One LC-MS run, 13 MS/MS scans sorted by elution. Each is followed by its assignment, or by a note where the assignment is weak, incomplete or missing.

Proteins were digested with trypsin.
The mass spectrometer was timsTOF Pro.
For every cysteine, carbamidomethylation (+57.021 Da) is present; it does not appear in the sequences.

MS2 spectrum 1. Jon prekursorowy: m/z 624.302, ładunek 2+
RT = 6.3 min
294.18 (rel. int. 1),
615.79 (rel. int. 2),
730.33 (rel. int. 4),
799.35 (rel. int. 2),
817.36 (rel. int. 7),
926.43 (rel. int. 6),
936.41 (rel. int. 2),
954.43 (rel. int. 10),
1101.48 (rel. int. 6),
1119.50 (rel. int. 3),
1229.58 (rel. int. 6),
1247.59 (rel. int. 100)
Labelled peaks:
m/z 1247.59: p
m/z 954.43: b8
m/z 817.36: b7
m/z 1101.48: b9
m/z 926.43: a8
m/z 730.33: b6
m/z 936.41: b8-H2O
m/z 799.35: b7-H2O
m/z 615.79: p-NH3 2+
m/z 294.18: y2
Rank 1: IRDESESHFK - highly likely

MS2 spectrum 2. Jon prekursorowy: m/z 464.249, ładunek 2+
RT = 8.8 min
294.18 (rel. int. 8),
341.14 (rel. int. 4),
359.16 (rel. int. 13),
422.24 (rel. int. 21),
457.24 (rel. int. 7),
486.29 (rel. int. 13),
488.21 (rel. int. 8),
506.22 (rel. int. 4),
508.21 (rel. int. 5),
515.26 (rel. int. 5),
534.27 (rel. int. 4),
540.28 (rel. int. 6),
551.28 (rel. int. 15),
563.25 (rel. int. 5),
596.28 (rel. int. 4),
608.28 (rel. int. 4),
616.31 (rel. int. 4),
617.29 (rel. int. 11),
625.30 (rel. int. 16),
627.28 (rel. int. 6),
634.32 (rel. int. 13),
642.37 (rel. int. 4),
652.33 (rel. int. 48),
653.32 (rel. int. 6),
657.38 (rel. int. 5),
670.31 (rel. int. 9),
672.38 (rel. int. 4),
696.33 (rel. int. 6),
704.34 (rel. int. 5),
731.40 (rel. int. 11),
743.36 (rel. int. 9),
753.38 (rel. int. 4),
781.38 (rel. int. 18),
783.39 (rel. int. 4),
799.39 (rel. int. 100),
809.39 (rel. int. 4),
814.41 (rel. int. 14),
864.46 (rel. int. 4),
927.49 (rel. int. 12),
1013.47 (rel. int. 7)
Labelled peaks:
m/z 799.39: y7
m/z 652.33: y6
m/z 422.24: y4
m/z 781.38: b7
m/z 551.28: y5
m/z 634.32: b6
m/z 927.49: p
m/z 617.29: b6-NH3
m/z 294.18: y2
m/z 616.31: b6-H2O
Rank 1: KFTEGAFK - almost certain

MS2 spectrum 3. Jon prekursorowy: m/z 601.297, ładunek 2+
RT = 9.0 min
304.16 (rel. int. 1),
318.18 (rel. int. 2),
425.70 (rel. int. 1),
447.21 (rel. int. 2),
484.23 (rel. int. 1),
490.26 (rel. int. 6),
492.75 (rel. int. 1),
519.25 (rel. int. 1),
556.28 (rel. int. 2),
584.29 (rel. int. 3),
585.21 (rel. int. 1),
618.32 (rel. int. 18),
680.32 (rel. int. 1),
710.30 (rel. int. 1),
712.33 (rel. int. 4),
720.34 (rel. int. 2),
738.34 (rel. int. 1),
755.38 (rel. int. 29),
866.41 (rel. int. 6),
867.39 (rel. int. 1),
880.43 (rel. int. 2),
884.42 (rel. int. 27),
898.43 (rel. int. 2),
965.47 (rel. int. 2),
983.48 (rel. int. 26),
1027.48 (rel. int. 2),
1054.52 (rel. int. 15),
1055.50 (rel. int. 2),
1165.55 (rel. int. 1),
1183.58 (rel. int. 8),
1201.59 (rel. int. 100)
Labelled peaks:
m/z 1201.59: p
m/z 755.38: y6
m/z 884.42: y7
m/z 983.48: y8
m/z 618.32: y5
m/z 1054.52: y9
m/z 490.26: y4
m/z 866.41: y7-H2O
m/z 712.33: b6
m/z 584.29: b5
m/z 556.28: a5
m/z 1027.48: b9
m/z 898.43: b8
m/z 447.21: b4
m/z 318.18: b3
m/z 965.47: y8-H2O
m/z 880.43: b8-H2O
m/z 738.34: y6-NH3
m/z 519.25: y9-NH3 2+
m/z 304.16: y2
m/z 867.39: y7-NH3
Rank 1: FAVEHQSVER - almost certain

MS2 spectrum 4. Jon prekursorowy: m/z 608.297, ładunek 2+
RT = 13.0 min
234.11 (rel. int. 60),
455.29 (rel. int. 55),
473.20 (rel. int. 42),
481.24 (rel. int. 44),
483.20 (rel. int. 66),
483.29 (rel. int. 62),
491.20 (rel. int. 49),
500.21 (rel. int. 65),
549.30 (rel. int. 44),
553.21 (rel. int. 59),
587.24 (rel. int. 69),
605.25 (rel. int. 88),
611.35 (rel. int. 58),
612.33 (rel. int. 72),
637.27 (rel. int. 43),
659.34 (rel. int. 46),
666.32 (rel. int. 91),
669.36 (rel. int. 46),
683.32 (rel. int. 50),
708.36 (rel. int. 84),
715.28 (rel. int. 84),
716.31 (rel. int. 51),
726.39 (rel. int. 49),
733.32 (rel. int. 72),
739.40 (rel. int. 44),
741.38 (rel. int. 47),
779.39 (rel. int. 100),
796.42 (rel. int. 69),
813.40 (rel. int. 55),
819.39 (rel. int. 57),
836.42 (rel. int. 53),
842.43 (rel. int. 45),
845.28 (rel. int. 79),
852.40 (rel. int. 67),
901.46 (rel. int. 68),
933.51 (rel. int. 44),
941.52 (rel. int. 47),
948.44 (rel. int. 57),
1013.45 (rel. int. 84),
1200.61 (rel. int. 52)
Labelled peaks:
m/z 779.39: b8-NH3
m/z 605.25: y6
m/z 1013.45: y10-H2O
m/z 708.36: b7-NH3
m/z 715.28: y7-H2O
m/z 796.42: b8
m/z 587.24: y6-H2O
m/z 483.29: b5
m/z 234.11: y2
m/z 611.35: b6
m/z 455.29: a5
m/z 836.42: b9-NH3
m/z 491.20: y5
m/z 473.20: y5-H2O
Rank 1: LANALQNAGESQ - more likely than not

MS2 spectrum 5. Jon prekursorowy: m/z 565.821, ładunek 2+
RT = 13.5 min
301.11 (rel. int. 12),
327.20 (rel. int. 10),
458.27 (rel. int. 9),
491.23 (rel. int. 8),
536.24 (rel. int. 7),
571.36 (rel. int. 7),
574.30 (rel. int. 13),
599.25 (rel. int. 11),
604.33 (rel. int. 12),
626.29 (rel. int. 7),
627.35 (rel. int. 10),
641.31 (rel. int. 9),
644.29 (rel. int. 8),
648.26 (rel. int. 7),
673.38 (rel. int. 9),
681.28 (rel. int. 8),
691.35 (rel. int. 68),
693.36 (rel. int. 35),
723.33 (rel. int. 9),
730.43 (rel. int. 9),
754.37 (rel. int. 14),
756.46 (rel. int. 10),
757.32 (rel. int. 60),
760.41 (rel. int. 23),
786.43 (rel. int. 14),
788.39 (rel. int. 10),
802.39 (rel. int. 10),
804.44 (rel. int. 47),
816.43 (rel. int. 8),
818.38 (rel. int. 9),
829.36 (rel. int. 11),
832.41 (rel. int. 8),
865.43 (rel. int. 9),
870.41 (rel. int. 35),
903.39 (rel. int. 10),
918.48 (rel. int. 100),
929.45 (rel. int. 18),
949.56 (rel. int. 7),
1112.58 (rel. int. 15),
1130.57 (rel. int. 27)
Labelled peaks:
m/z 918.48: y8
m/z 691.35: y6
m/z 804.44: y7
m/z 786.43: y7-H2O
m/z 604.33: y5
m/z 327.20: b3
Rank 1: VLNISEQTVK - highly likely

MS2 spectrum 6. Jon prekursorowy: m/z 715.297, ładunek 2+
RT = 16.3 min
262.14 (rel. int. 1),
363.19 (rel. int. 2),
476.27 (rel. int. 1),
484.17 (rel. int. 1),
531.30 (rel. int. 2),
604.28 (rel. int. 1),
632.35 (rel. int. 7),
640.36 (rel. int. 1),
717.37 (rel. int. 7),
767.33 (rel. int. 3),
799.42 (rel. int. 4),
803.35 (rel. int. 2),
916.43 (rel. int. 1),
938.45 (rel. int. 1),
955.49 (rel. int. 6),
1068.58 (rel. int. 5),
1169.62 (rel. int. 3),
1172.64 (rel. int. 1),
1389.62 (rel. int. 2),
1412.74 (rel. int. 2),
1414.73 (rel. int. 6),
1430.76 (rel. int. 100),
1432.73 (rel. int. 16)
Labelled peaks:
m/z 767.33: y6
m/z 604.28: y5
Rank 1: DFDDAVYCEAKP - about even

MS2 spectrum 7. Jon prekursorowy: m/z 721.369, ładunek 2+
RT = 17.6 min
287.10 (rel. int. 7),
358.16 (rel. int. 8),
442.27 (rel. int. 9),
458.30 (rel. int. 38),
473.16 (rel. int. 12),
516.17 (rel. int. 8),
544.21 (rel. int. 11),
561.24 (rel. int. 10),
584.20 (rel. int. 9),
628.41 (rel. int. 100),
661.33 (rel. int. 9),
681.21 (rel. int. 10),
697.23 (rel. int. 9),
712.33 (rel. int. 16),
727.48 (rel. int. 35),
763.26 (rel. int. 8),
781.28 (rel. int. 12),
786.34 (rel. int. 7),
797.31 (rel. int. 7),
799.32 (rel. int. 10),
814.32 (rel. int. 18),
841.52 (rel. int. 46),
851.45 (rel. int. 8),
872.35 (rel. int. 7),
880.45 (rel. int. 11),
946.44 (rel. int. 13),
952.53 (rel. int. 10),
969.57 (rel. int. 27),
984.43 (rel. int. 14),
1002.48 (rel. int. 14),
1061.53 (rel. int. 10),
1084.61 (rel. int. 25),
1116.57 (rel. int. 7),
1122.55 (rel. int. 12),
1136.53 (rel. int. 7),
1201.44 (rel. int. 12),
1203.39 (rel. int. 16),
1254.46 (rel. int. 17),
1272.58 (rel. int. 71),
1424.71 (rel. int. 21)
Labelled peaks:
m/z 628.41: y6
m/z 841.52: y8
m/z 458.30: y4
m/z 727.48: y7
m/z 969.57: y9
m/z 1084.61: y10
m/z 814.32: b8
m/z 984.43: b10
m/z 473.16: b5
m/z 287.10: b3
m/z 797.31: b8-NH3
m/z 786.34: a8
m/z 1136.53: b12-H2O
Rank 1: GDNADQNVGIAVLR - almost certain

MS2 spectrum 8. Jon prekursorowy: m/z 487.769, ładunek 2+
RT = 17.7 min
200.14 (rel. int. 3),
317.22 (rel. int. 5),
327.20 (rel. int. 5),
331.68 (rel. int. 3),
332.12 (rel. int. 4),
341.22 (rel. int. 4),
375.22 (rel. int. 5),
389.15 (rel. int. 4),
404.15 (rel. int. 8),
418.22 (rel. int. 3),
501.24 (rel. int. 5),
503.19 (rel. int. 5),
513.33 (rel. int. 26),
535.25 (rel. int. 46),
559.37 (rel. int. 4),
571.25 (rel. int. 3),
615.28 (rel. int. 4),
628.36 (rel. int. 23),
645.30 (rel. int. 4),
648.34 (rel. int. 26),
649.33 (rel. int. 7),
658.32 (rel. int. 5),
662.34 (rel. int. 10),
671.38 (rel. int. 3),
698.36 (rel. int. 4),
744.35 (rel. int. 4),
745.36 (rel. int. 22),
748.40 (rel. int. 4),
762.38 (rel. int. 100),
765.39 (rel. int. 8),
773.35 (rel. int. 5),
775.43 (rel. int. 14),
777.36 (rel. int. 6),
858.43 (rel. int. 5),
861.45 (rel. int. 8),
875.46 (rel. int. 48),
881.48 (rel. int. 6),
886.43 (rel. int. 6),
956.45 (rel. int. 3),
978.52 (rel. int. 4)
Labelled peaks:
m/z 762.38: y6
m/z 875.46: y7
m/z 535.25: y4
m/z 648.34: y5
m/z 745.36: y6-NH3
m/z 404.15: CDK internal
m/z 375.22: y3
m/z 327.20: b3
m/z 503.19: NLCD internal
m/z 858.43: y7-NH3
m/z 341.22: LNL internal
m/z 389.15: LCD internal
Rank 1: VLNLCDKL - almost certain

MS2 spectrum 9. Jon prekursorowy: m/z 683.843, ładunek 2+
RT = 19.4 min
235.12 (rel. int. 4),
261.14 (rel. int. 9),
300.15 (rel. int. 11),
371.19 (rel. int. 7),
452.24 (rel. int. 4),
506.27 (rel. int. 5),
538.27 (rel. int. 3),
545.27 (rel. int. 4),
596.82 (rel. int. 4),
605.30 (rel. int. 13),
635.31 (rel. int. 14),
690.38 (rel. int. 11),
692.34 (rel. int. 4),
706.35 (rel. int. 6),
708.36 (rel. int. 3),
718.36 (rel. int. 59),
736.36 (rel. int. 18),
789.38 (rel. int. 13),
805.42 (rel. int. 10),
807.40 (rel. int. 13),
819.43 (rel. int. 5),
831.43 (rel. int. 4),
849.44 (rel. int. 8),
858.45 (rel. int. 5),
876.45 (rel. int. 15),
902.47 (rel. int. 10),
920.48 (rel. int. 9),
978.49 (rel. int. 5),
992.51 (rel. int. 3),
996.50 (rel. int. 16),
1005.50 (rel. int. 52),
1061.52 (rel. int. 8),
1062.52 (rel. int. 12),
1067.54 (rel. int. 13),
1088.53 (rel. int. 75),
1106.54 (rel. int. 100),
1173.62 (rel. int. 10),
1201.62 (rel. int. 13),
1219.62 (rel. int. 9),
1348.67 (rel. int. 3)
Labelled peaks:
m/z 1106.54: b11
m/z 1088.53: b11-H2O
m/z 1005.50: b10
m/z 996.50: y9
m/z 876.45: b9
m/z 635.31: PHISAE internal
m/z 605.30: b6
m/z 1067.54: y10
m/z 1201.62: b12-H2O
m/z 300.15: b3
m/z 805.42: b8
m/z 1219.62: b12
m/z 261.14: y2
m/z 371.19: b4
m/z 506.27: PHISA internal
m/z 858.45: b9-H2O
m/z 978.49: y9-H2O
m/z 235.12: PH internal
Rank 1: DALAPHISAETIE - about even; alternatively DALAPHISAETLE - about even

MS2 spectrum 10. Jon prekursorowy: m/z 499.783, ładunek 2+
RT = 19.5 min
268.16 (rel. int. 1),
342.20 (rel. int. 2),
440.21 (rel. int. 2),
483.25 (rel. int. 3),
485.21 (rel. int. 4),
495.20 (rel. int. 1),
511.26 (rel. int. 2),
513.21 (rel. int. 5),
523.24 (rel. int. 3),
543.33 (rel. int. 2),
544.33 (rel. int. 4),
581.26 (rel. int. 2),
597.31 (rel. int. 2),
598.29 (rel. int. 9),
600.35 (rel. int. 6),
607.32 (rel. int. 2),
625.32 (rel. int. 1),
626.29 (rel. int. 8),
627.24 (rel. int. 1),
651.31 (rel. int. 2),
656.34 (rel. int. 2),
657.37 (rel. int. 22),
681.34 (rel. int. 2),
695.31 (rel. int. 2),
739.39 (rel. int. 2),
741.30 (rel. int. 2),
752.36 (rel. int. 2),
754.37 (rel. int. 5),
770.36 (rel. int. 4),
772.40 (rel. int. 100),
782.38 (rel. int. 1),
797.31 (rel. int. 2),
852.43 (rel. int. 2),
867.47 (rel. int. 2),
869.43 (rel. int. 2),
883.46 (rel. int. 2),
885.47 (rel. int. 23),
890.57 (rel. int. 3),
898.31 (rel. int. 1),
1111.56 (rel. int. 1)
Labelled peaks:
m/z 772.40: y7
m/z 885.47: y8
m/z 657.37: y6
m/z 600.35: y5
m/z 867.47: y8-H2O
m/z 342.20: b3
m/z 543.33: y4
Rank 1: LIDGGPWLK - almost certain

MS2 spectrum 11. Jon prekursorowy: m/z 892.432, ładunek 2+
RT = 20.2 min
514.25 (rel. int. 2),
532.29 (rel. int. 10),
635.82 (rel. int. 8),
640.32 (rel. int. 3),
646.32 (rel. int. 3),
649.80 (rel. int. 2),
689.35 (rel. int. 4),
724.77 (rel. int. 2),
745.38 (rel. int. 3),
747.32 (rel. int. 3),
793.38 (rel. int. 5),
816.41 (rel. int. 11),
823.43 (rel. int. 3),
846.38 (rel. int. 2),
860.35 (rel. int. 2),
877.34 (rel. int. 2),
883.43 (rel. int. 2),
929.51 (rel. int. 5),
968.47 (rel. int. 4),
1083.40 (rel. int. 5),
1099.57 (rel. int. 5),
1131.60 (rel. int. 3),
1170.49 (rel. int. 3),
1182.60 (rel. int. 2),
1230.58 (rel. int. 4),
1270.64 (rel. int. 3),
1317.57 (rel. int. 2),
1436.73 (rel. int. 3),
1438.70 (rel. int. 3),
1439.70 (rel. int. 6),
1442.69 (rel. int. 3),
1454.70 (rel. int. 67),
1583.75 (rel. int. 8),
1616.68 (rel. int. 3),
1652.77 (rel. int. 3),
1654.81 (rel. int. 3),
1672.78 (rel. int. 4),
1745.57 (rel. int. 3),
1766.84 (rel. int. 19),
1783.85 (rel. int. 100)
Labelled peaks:
m/z 1454.70: y13
m/z 816.41: y7
m/z 1583.75: y14
m/z 635.82: y11 2+
m/z 929.51: y8
m/z 968.47: b9
m/z 745.38: y6
m/z 1270.64: y11
m/z 1652.77: y15-H2O
m/z 646.32: y5
m/z 1436.73: y13-H2O
m/z 883.43: p-H2O 2+
m/z 514.25: b5
Rank 1: LSEPSPDELAVNDELR - highly likely

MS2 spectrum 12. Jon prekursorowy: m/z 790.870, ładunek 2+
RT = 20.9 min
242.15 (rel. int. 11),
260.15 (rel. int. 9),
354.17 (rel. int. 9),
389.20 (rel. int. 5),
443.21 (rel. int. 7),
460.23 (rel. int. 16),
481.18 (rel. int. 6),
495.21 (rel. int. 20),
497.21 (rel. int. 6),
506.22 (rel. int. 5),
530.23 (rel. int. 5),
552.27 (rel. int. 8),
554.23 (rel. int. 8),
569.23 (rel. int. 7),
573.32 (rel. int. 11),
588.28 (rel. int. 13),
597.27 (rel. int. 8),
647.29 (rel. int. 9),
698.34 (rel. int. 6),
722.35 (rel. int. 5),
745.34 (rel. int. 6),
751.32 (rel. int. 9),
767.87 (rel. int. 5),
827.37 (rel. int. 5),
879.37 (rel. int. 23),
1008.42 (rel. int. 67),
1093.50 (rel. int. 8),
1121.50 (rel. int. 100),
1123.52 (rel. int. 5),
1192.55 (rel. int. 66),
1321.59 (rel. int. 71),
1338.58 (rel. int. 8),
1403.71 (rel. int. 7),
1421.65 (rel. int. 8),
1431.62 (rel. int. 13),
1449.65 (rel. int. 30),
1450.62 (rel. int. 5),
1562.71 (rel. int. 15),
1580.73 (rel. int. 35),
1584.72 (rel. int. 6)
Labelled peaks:
m/z 1121.50: b10
m/z 1321.59: b12
m/z 1008.42: b9
m/z 1192.55: b11
m/z 1580.73: p
m/z 1449.65: b13
m/z 879.37: b8
m/z 495.21: b4
m/z 460.23: y4
m/z 1431.62: b13-H2O
m/z 242.15: y2-H2O
m/z 573.32: y5
m/z 1421.65: a13
m/z 443.21: y4-NH3
m/z 1450.62: y13-NH3
m/z 389.20: y3
Rank 1: LDHEPSAEEIAEQL - almost certain

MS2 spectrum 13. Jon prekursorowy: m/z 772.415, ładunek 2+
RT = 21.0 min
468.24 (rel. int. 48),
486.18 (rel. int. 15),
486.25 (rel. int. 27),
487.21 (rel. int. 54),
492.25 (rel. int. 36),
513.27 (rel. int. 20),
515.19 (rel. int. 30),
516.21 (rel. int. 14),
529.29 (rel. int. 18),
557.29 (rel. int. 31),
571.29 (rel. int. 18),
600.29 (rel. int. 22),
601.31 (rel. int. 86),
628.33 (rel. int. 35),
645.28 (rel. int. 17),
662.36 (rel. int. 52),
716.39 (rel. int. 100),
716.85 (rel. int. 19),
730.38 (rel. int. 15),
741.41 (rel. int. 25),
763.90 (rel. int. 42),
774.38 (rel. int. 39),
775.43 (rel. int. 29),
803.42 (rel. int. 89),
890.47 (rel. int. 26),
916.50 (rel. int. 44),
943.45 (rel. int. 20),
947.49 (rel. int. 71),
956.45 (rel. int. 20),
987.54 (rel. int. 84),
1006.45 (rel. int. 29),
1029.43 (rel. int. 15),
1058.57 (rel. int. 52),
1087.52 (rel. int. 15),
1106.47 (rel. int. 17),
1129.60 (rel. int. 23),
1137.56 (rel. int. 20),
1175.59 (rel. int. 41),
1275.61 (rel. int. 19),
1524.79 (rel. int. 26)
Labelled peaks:
m/z 716.39: y6
m/z 803.42: y7
m/z 987.54: y9
m/z 1058.57: y10
m/z 468.24: b5-H2O
m/z 916.50: y8
m/z 763.90: p-NH3 2+
m/z 628.33: b7
m/z 557.29: b6
m/z 486.25: b5
m/z 741.41: b8
m/z 1129.60: y11
Rank 1: DVISAAALSEQQLAK - highly likely